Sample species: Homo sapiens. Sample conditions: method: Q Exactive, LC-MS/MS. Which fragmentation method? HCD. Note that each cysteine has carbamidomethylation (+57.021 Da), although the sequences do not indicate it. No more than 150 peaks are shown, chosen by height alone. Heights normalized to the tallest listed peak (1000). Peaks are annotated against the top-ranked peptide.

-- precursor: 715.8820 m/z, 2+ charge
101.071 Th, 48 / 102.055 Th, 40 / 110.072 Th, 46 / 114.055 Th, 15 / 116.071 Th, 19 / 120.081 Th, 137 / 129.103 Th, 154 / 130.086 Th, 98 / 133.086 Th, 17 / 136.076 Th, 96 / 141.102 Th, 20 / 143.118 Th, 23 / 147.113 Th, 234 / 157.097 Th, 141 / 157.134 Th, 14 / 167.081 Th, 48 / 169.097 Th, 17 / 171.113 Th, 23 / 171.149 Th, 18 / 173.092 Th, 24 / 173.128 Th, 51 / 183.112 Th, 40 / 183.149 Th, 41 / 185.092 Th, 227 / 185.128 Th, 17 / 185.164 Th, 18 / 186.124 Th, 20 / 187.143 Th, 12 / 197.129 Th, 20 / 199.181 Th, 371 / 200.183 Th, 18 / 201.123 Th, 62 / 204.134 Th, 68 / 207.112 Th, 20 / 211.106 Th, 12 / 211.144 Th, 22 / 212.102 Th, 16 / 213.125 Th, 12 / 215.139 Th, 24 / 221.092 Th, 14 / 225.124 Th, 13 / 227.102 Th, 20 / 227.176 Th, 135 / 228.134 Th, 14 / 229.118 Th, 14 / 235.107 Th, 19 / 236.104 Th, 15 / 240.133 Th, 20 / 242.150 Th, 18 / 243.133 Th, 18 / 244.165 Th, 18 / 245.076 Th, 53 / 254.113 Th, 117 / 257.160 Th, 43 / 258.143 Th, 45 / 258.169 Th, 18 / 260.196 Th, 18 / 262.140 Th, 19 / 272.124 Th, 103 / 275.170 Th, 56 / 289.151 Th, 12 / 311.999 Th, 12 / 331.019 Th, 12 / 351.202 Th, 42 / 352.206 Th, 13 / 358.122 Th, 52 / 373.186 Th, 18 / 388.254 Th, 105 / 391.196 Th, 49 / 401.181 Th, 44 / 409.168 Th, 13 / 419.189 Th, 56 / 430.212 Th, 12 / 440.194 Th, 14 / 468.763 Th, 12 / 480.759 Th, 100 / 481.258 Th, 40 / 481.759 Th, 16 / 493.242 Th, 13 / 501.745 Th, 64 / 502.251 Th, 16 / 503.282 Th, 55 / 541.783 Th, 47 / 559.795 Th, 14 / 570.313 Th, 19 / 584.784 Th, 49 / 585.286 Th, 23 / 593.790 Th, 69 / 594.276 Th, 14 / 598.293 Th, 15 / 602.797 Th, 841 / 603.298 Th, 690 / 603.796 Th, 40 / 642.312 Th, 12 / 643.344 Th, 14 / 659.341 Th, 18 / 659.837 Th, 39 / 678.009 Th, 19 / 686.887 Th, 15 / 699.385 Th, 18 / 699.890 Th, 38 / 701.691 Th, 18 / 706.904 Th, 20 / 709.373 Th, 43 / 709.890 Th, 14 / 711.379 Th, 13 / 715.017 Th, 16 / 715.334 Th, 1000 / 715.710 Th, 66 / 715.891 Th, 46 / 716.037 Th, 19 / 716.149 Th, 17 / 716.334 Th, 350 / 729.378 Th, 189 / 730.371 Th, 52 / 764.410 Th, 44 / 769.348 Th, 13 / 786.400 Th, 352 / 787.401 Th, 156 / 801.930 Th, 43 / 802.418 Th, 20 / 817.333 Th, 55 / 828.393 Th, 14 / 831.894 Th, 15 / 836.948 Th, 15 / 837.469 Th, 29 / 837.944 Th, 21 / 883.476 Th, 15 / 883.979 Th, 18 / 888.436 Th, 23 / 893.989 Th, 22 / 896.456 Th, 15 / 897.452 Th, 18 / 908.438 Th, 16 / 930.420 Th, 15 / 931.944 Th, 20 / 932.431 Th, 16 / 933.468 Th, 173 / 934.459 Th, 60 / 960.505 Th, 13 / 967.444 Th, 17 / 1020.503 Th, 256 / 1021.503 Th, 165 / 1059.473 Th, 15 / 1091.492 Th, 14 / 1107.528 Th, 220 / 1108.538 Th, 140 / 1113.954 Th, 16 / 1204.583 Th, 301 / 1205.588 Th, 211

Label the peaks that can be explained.
602.797 [y11 2+] | 603.298 [y11 2+ iso1] | 199.181 [a2] | 786.400 [y7] | 1204.583 [y11] | 1020.503 [y9] | 147.113 [y1] | 185.092 [internal-PS] | 1107.528 [y10] | 1205.588 [y11 iso1] | 729.378 [y6] | 933.468 [y8] | 1021.503 [y9 iso1] | 787.401 [y7 iso1] | 129.103 [y1-H2O] | 157.097 [internal-PS-CO] | 1108.538 [y10 iso1] | 120.081 [imm F] | 227.176 [b2] | 254.113 [internal-PSS-H2O] | 388.254 [y3] | 272.124 [internal-PSS] | 130.086 [y1-NH3] | 593.790 [y11-H2O 2+] | 501.745 [y9-H2O 2+] | 201.123 [internal-DL-CO] | 275.170 [y2] | 503.282 [y4] | 245.076 [internal-ED] | 101.071 [imm Q] | 167.081 [internal-PS-H2O] | 258.143 [y2-NH3] | 257.160 [y2-H2O] | 183.149 [internal-LP-CO] | 603.796 [y11 2+ iso2] | 102.055 [imm E] | 211.144 [internal-LP] | 227.102 [internal-PE] | 207.112 [internal-SF-CO] | 235.107 [internal-SF] | 200.183 [a2 iso1] | 242.150 [internal-LQ] | 659.341 [y12 2+] | 502.251 [y9-H2O 2+ iso1] | 229.118 [internal-DL]

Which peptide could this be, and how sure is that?
LLPSSFGPEDLQK
Certainty: near certain, 99%

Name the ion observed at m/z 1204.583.
The peak at m/z 1204.583 comes from y11, that is, the last 11 residues (PSSFGPEDLQK), charge 1+.